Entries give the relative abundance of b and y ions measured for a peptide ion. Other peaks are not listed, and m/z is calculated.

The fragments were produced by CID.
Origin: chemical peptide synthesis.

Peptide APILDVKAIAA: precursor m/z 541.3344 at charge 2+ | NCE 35
161.092 9 y2
169.097 7 b2
274.176 2 y3
282.181 26 b3
345.213 3 y4
369.231 2 b7(2+)
395.265 35 b4
400.747 1 y8(2+)
404.750 6 b8(2+)
457.289 14 y9(2+)
461.292 22 b9(2+)
473.308 19 y5
496.811 33 b10(2+)
505.816 67 y10(2+)
510.292 38 b5
572.377 33 y6
609.361 38 b6
687.404 100 y7
737.456 11 b7
800.488 86 y8
808.493 23 b8
913.572 34 y9
921.577 82 b9
992.614 11 b10

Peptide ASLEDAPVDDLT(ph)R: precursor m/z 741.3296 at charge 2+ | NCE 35
272.160 5 b3
356.133 1 y2
399.673 24 y6(2+)
401.203 12 b4
448.200 2 y7(2+)
469.217 2 y3
483.718 1 y8(2+)
516.230 10 b5
541.232 4 y9(2+)
584.244 7 y4
587.267 27 b6
605.753 3 y10(2+)
662.295 20 y11(2+)
684.320 3 b7
699.271 16 y5
783.388 4 b8
798.339 6 y6
895.392 100 y7
898.415 3 b9
966.429 24 y8
1013.442 1 b10
1081.456 21 y9
1210.499 7 y10

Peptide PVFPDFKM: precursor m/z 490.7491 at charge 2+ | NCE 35
150.058 4 y1
197.128 42 b2
278.153 4 y2
344.197 36 b3
392.689 6 y6(2+)
416.224 20 b7(2+)
425.222 80 y3
441.250 4 b4
442.223 4 y7(2+)
540.249 3 y4
556.277 68 b5
637.301 54 y5
703.345 21 b6
784.370 100 y6
831.440 13 b7
883.438 4 y7

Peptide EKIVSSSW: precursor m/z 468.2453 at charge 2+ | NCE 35
205.097 75 y1
258.145 16 b2
292.129 100 y2
366.200 9 b7(2+)
371.229 14 b3
379.161 41 y3
403.724 7 y7(2+)
557.329 11 b5
565.262 45 y5
644.361 7 b6
678.346 43 y6
731.393 32 b7
806.441 5 y7

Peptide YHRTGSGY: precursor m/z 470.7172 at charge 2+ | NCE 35
182.081 5 y1
239.103 6 y2
301.130 37 b2
320.656 6 y6(2+)
326.135 2 y3
351.670 5 b6(2+)
380.180 100 b7(2+)
383.156 1 y4
389.186 70 y7(2+)
457.231 7 b3
484.204 4 y5
558.278 2 b4
615.300 7 b5
640.305 42 y6
702.332 1 b6
759.353 7 b7
777.364 5 y7

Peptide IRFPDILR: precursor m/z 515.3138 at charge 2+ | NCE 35
175.119 26 y1
270.192 8 b2
288.203 5 y2
307.187 1 y5(2+)
315.174 1 b5(2+)
371.716 2 b6(2+)
380.721 2 y6(2+)
401.287 99 y3
417.261 4 b3
428.258 2 b7(2+)
458.772 13 y7(2+)
613.367 16 y5
629.341 100 b5
742.425 14 b6
760.435 35 y6
855.509 24 b7

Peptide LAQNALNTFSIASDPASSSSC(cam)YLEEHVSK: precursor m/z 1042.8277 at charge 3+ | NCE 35
313.187 3 b3
364.682 1 y6(2+)
427.230 2 b4
470.272 6 y4
498.267 12 b5
502.756 2 y8(2+)
582.771 7 y9(2+)
599.315 4 y5
611.351 9 b6
626.287 1 y10(2+)
669.803 6 y11(2+)
713.319 11 y12(2+)
725.394 9 b7
728.357 6 y6
756.835 8 y13(2+)
792.354 2 y14(2+)
826.442 9 b8
840.880 54 y15(2+)
841.441 34 y7
898.394 13 y16(2+)
941.910 36 y17(2+)
973.510 19 b9
977.428 70 y18(2+)
1004.505 10 y8
1033.970 33 y19(2+)
1060.542 2 b10
1077.486 37 y20(2+)
1151.021 54 y21(2+)
1164.535 5 y9
1173.626 12 b11
1201.544 49 y22(2+)
1244.663 12 b12
1251.567 12 y10
1258.566 58 y23(2+)
1315.108 100 y24(2+)
1331.695 9 b13
1338.599 8 y11
1350.626 32 y25(2+)
1397.635 4 b26(2+)
1407.648 36 y26(2+)
1425.631 9 y12
1446.722 6 b14
1471.677 7 y27(2+)
1490.685 3 b28(2+)
1507.196 5 y28(2+)
1512.663 3 y13
1583.701 3 y14
1614.812 4 b16
1680.753 13 y15
1701.844 1 b17
1795.780 1 y16
1882.812 3 y17

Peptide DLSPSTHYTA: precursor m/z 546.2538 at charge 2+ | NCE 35
191.103 3 y2
229.118 29 b2
316.150 37 b3
354.166 5 y3
388.682 29 y7(2+)
413.203 1 b4
432.198 57 y8(2+)
488.740 4 y9(2+)
491.225 2 y4
500.235 3 b5
501.730 54 b9(2+)
592.273 1 y5
679.305 3 y6
738.342 2 b7
776.357 100 y7
863.389 75 y8
901.405 7 b8
1002.453 6 b9

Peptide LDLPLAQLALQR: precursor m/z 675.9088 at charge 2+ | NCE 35
229.118 2 b2
303.178 7 y2
342.202 7 b3
416.262 23 y3
439.255 3 b4
456.785 2 y8(2+)
487.299 22 y4
505.311 100 y9(2+)
552.339 9 b5
561.853 51 y10(2+)
600.383 15 y5
619.367 9 y11(2+)
623.376 16 b6
728.441 18 y6
751.435 8 b7
799.478 16 y7
864.519 14 b8
912.562 4 y8
935.556 17 b9
1009.615 41 y9
1048.640 9 b10
1122.699 3 y10
1176.699 8 b11

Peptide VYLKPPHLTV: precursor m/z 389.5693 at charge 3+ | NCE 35
118.086 2 y1
219.134 2 y2
235.142 53 y4(2+)
263.139 29 b2
332.218 2 y3
376.223 2 b3
396.242 4 y7(2+)
418.245 3 b7(2+)
452.784 100 y8(2+)
474.787 3 b8(2+)
525.311 17 b9(2+)
534.316 72 y9(2+)
663.382 37 y6
791.477 3 y7

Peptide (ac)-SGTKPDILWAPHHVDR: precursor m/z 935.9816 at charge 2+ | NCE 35
288.119 1 b3
290.146 2 y2
389.214 3 y3
416.214 1 b4
509.254 2 y8(2+)
513.267 2 b5
526.273 10 y4
622.338 3 y10(2+)
628.294 18 b6
663.332 5 y5
679.852 2 y11(2+)
728.378 13 y12(2+)
741.378 5 b7
760.385 100 y6
792.426 15 y13(2+)
831.422 55 y7
842.950 4 y14(2+)
848.926 2 b15(2+)
854.462 6 b8
871.460 8 y15(2+)
1017.501 46 y8
1040.541 4 b9
1111.578 7 b10
1130.585 37 y9
1243.669 34 y10
1345.690 6 b12
1358.696 4 y11
1455.749 81 y12
1482.749 4 b13
1581.817 2 b14
1583.844 2 y13
1696.844 19 b15

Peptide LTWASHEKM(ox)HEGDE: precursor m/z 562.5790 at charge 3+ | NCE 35
215.139 9 b2
449.151 1 y4
495.695 1 y8(2+)
550.763 3 b9(2+)
607.741 12 y10(2+)
619.293 3 b10(2+)
643.259 15 y11(2+)
683.814 3 b11(2+)
712.325 1 b12(2+)
736.299 100 y12(2+)
769.838 9 b13(2+)
786.823 45 y13(2+)

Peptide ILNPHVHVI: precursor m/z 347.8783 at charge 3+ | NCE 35
132.102 3 y1
227.175 7 b2
231.170 3 y2
288.169 4 b5(2+)
302.682 15 y5(2+)
337.703 2 b6(2+)
341.218 7 b3
406.232 7 b7(2+)
408.230 36 y7(2+)
455.767 14 b8(2+)
464.772 100 y8(2+)
467.298 2 y4
701.409 4 y6